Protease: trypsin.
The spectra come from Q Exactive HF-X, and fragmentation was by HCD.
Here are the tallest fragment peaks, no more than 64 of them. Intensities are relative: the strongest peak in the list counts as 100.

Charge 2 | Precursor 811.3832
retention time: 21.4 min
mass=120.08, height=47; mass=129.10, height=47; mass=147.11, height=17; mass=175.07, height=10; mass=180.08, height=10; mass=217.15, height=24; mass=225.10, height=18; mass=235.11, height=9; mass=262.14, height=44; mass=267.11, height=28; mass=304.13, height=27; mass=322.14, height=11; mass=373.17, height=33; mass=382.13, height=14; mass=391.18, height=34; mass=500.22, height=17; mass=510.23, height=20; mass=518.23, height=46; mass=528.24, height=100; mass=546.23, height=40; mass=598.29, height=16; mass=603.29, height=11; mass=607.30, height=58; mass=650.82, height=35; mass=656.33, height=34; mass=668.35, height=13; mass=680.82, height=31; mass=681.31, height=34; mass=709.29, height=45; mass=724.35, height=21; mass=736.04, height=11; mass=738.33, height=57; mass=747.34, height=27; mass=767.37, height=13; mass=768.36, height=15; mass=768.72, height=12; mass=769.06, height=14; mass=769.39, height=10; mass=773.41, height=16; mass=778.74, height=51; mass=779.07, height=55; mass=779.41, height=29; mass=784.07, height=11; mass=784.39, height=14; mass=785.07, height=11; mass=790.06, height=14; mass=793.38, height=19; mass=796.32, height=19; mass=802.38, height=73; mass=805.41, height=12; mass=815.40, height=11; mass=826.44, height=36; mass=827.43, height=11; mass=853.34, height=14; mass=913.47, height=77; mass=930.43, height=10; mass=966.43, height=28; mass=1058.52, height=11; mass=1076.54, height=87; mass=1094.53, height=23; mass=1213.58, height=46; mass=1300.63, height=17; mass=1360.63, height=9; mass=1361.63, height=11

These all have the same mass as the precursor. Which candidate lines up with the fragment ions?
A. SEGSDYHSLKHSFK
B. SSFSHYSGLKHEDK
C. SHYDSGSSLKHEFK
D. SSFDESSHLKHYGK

Pick B, SSFSHYSGLKHEDK.

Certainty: 99%
Fragment assignments:
| m/z | ion |
|---|---|
| 120.08 | immonium F |
| 129.10 | y1-H2O |
| 147.11 | y1 |
| 175.07 | b2 |
| 225.10 | int. SH |
| 235.11 | int. SF |
| 262.14 | y2 |
| 267.11 | int. HE |
| 304.13 | b3-H2O |
| 322.14 | b3 |
| 373.17 | y3-H2O |
| 382.13 | int. HED |
| 391.18 | y3 |
| 510.23 | y4-H2O |
| 518.23 | a5 |
| 528.24 | y4 |
| 546.23 | b5 |
| 598.29 | y10-H2O^2+ |
| 607.30 | y10^2+ |
| 650.82 | y11^2+ |
| 656.33 | y5 |
| 680.82 | b12^2+ |
| 709.29 | b6 |
| 724.35 | y12^2+ |
| 738.33 | b13^2+ |
| 796.32 | b7 |
| 802.38 | parent-H2O^2+ |
| 826.44 | y7 |
| 853.34 | b8 |
| 913.47 | y8 |
| 966.43 | b9 |
| 1058.52 | y9-H2O |
| 1076.54 | y9 |
| 1094.53 | b10 |
| 1213.58 | y10 |
| 1300.63 | y11 |
| 1360.63 | b12 |
| 1361.63 | b12 13C |